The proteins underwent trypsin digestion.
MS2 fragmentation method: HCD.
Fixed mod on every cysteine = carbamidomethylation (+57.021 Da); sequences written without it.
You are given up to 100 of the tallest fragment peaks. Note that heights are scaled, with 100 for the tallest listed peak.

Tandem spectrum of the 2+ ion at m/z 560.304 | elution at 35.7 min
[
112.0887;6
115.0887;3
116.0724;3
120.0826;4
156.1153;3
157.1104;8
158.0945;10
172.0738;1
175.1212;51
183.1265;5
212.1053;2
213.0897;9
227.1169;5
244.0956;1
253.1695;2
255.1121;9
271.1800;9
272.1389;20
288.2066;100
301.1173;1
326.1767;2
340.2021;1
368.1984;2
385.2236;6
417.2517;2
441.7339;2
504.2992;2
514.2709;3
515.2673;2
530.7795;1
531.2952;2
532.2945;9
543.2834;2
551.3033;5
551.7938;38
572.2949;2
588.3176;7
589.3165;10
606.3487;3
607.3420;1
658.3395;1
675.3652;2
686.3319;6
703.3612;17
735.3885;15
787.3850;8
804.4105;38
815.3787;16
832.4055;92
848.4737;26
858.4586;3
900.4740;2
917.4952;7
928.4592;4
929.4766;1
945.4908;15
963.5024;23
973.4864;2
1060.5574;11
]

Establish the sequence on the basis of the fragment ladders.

The neutral mass is 1118.593 Da for the 2+ precursor at m/z 560.304.

y ions, from the C-terminus, starting at water plus a proton (19.018):
y1 175.1212: +156.1034 = R
y2 288.2066: +113.0854 = L/I
y3 417.2517: +129.0451 = E
y4 531.2952: +114.0435 = N
y5 588.3176: +57.0224 = G
y6 735.3885: +147.0709 = F
y7 848.4737: +113.0852 = L/I
y8 963.5024: +115.0287 = D
Spacing between the final y ion and MH+: 156.10 = R

The b series goes from the N-terminus, and its starting value is a proton (1.007):
b2 272.1389: +271.1316 = a mass that would fit D + R
b3 385.2236: +113.0847 = L/I
b4 532.2945: +147.0709 = F
b5 589.3165: +57.0220 = G
b6 703.3612: +114.0447 = N
b7 832.4055: +129.0443 = E
b8 945.4908: +113.0853 = L/I
Subtracting water and the last b ion from MH+: 156.10 = R

Matched to RDIFGNEIR, 1118.583 Da calc. These steps cannot tell L from I.

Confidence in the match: near certain
Annotation: 175.1212 (y1+) | 288.2066 (y2+) | 417.2517 (y3+) | 531.2952 (y4+) | 588.3176 (y5+) | 735.3885 (y6+) | 368.1984 (y6++) | 848.4737 (y7+) | 963.5024 (y8+) | 272.1389 (b2+) | 385.2236 (b3+) | 532.2945 (b4+) | 589.3165 (b5+) | 703.3612 (b6+) | 832.4055 (b7+) | 945.4908 (b8+) | 157.1104 (y1-H2O+) | 158.0945 (y1-NH3+) | 271.1800 (y2-NH3+) | 514.2709 (y4-NH3+) | 255.1121 (b2-NH3+) | 515.2673 (b4-NH3+) | 572.2949 (b5-NH3+) | 686.3319 (b6-NH3+) | 815.3787 (b7-NH3+) | 928.4592 (b8-NH3+) | 504.2992 (a4+) | 675.3652 (a6+) | 804.4105 (a7+) | 917.4952 (a8+) | 551.3033 (precursor-H2O++) | 551.7938 (precursor-NH3++) | 172.0738 (int GN) | 244.0956 (int NE) | 301.1173 (int GNE) | 112.0887 (R-NH3 immonium) | 120.0826 (F immonium)